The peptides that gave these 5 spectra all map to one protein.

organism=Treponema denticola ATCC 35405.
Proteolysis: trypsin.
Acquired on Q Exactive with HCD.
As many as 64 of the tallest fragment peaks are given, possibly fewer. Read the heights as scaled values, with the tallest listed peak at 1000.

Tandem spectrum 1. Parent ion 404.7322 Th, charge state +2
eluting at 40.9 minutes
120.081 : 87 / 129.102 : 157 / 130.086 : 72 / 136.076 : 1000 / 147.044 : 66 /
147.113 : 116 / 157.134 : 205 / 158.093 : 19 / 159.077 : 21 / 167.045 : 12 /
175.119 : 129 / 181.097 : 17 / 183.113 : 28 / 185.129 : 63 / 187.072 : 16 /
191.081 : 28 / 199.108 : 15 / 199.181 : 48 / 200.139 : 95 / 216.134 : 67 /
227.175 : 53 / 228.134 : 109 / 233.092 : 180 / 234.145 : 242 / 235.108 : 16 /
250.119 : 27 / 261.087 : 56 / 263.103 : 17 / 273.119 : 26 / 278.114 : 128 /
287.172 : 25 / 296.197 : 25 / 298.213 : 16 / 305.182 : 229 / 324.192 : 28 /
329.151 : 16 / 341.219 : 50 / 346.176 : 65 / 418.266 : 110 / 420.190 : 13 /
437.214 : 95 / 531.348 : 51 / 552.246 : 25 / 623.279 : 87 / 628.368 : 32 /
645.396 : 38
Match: YNILASK
Confidence: very high, 99%
What each peak is: 129.10: y1-H2O | 130.09: y1-NH3 | 136.08: imm(Y) | 147.11: y1 | 157.13: internal-LA-CO | 159.08: internal-AS | 185.13: internal-LA | 199.18: internal-IL-CO | 200.14: internal-NI-CO | 216.13: y2-H2O | 227.18: internal-IL | 228.13: internal-NI | 234.15: y2 | 250.12: a2 | 261.09: b2-NH3 | 278.11: b2 | 287.17: y3-H2O | 298.21: internal-ILA | 305.18: y3 | 341.22: internal-NIL | 418.27: y4 | 531.35: y5 | 628.37: y6-NH3 | 645.40: y6

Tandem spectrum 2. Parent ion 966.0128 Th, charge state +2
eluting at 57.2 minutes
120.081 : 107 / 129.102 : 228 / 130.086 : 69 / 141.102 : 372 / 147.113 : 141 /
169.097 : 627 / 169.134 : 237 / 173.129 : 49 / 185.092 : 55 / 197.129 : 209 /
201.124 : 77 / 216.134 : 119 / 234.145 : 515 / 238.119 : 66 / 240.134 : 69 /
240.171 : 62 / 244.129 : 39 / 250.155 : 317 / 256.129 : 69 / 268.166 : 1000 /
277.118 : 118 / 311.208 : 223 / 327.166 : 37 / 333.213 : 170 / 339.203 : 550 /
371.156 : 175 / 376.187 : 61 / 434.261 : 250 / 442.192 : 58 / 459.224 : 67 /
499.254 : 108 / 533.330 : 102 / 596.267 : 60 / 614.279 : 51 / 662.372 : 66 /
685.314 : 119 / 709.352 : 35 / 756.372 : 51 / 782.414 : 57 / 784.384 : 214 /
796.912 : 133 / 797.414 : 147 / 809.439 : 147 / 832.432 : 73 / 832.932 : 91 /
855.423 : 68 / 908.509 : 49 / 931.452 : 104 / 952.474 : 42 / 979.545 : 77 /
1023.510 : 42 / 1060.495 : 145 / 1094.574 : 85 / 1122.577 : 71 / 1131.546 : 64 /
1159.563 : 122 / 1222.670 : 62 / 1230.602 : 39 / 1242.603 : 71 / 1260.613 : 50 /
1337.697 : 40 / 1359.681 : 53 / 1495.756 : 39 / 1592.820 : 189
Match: APVAPSADKDAVFEVTVSK
Confidence: very high, 99%
What each peak is: 120.08: imm(F) | 129.10: y1-H2O | 130.09: y1-NH3 | 141.10: a2 | 147.11: y1 | 169.10: b2 | 169.13: internal-PV-CO | 173.13: internal-VT-CO | 185.09: internal-PS | 197.13: internal-PV | 201.12: internal-VT | 216.13: y2-H2O | 234.15: y2 | 238.12: internal-APS-H2O | 240.17: a3 | 244.13: internal-DK | 250.16: b3-H2O | 256.13: internal-APS | 268.17: b3 | 277.12: internal-FE | 311.21: a4 | 327.17: internal-APSA | 333.21: y3 | 339.20: b4 | 371.16: internal-PSAD | 376.19: internal-VFE | 434.26: y4 | 499.25: internal-PSADK | 533.33: y5 | 614.28: internal-PSADKD | 662.37: y6 | 709.35: b8 | 796.91: y15^2+ | 797.41: y15^2+ M+1 | 809.44: y7 | 832.43: y16^2+ | 832.93: y16^2+ M+1 | 908.51: y8 | 952.47: b10 | 979.55: y9 | 1023.51: b11 | 1094.57: y10 | 1122.58: b12 | 1222.67: y11 | 1337.70: y12 | 1495.76: y14 | 1592.82: y15

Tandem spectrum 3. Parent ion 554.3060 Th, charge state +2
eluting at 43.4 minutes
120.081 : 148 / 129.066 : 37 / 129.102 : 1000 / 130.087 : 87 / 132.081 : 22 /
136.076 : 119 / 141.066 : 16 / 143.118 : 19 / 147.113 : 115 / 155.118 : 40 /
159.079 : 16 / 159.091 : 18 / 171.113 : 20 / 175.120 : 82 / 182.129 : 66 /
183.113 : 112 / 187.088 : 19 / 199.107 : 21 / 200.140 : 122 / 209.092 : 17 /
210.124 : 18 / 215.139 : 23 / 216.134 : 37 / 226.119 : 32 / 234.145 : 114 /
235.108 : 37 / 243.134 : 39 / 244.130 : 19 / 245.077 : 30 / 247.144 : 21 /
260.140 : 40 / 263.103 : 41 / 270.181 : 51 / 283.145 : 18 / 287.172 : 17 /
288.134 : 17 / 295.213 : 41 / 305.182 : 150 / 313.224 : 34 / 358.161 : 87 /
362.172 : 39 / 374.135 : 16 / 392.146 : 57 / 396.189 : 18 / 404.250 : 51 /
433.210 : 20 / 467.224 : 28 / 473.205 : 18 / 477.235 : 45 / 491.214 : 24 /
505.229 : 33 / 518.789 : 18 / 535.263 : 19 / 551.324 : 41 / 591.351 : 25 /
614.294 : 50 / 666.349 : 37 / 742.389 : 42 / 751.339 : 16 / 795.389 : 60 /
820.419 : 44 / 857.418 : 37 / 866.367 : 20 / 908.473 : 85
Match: AKLEDFVASK
Confidence: very high, 99%
What each peak is: 120.08: imm(F) | 129.10: y1-H2O | 130.09: y1-NH3 | 147.11: y1 | 182.13: b2-H2O | 183.11: b2-NH3 | 200.14: b2 | 216.13: y2-H2O | 234.15: y2 | 287.17: y3-H2O | 295.21: b3-H2O | 305.18: y3 | 313.22: b3 | 358.16: internal-LED | 362.17: internal-DFV | 374.14: internal-EDF-H2O | 392.15: internal-EDF | 404.25: y4 | 433.21: internal-DFVA | 491.21: internal-EDFV | 505.23: internal-LEDF | 518.79: y9^2+ | 551.32: y5 | 666.35: y6 | 795.39: y7 | 908.47: y8

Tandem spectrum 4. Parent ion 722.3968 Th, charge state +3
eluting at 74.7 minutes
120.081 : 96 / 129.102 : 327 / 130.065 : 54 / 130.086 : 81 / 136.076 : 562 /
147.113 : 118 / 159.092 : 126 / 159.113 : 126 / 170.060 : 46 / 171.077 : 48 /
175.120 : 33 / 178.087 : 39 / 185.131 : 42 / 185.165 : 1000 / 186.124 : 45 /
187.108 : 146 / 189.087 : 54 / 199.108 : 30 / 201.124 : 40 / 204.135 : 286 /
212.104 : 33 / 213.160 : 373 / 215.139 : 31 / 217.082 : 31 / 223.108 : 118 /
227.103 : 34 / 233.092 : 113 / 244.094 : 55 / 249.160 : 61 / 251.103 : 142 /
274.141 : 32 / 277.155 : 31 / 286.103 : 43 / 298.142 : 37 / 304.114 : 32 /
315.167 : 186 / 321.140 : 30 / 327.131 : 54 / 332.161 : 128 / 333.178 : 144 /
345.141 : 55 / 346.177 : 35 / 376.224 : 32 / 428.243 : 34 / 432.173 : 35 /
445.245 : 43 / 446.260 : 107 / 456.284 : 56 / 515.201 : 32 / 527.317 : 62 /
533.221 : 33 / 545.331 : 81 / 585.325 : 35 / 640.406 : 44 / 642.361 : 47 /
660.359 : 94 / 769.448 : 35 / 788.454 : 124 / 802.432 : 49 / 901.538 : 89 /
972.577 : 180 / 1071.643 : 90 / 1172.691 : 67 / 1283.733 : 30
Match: VIYSVSTDQTVALKDVIEGK
Confidence: very high, 99%
What each peak is: 129.10: y1-H2O | 130.09: y1-NH3 | 136.08: imm(Y) | 147.11: y1 | 171.08: internal-ST-H2O | 185.17: a2 | 186.12: y2-H2O | 187.11: y2-NH3 | 189.09: internal-ST | 201.12: internal-TV | 204.14: y2 | 213.16: b2 | 217.08: internal-TD | 223.11: internal-YS-CO | 233.09: internal-YS-H2O | 244.09: internal-DQ | 249.16: internal-IY-CO | 251.10: internal-YS | 274.14: internal-SVS | 277.16: internal-IY | 286.10: internal-STD-H2O | 304.11: internal-STD | 315.17: y3-H2O | 327.13: internal-TDQ-H2O | 333.18: y3 | 345.14: internal-TDQ | 376.22: b3 | 432.17: internal-STDQ | 445.25: b4-H2O | 446.26: y4 | 456.28: internal-LKDV | 527.32: y5-H2O | 545.33: y5 | 642.36: y12-NH3^2+ | 660.36: y6 | 788.45: y7 | 802.43: y15^2+ | 901.54: y8 | 972.58: y9 | 1071.64: y10 | 1172.69: y11 | 1283.73: y12-NH3

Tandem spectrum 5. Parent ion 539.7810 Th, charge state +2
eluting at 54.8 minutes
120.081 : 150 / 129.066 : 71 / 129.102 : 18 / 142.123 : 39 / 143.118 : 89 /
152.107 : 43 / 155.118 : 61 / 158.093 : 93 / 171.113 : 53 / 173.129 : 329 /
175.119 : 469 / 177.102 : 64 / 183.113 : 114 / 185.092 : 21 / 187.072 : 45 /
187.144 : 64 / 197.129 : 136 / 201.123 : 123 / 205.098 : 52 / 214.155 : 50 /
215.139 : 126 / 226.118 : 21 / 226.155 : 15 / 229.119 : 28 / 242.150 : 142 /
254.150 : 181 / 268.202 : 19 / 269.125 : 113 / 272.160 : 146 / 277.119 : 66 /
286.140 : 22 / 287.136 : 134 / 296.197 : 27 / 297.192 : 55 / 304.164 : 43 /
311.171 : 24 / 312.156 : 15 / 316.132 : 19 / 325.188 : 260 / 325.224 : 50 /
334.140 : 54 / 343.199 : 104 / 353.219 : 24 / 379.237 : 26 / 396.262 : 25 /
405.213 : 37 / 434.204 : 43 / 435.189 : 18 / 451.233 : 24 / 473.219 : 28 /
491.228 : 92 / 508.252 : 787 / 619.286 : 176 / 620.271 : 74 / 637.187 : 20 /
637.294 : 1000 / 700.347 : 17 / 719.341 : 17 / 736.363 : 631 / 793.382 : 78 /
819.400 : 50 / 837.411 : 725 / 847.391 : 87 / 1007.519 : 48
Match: AGLTVEGFER
Confidence: very high, 99%
What each peak is: 120.08: imm(F) | 129.07: b2 | 143.12: internal-GL-CO | 158.09: y1-NH3 | 171.11: internal-GL | 173.13: internal-TV-CO | 175.12: y1 | 177.10: internal-GF-CO | 183.11: internal-TV-H2O | 187.07: internal-EG | 187.14: internal-LT-CO | 197.13: internal-LT-H2O | 201.12: internal-TV | 205.10: internal-GF | 214.16: a3 | 215.14: internal-LT | 229.12: internal-VE | 242.15: b3 | 254.15: internal-GLT-H2O | 272.16: internal-GLT | 277.12: internal-FE | 286.14: internal-VEG | 287.14: y2-NH3 | 304.16: y2 | 316.13: internal-EGF-H2O | 325.19: b4-H2O | 334.14: internal-EGF | 343.20: b4 | 434.20: y3-NH3 | 451.23: y3 | 491.23: y4-NH3 | 508.25: y4 | 619.29: y5-H2O | 620.27: y5-NH3 | 637.29: y5 | 719.34: y6-NH3 | 736.36: y6 | 819.40: y7-H2O | 837.41: y7 | 1007.52: y9

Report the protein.
Lipoprotein, putative (TDE_1072, Q73NT0).

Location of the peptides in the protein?
VIYSVSTDQTVALKDVIEGK (44-63), YNILASK (168-174), AGLTVEGFER (249-258), AKLEDFVASK (680-689), APVAPSADKDAVFEVTVSK (771-789).

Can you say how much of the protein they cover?
Of the 871 residues in the protein, the peptides cover 66, or 8%.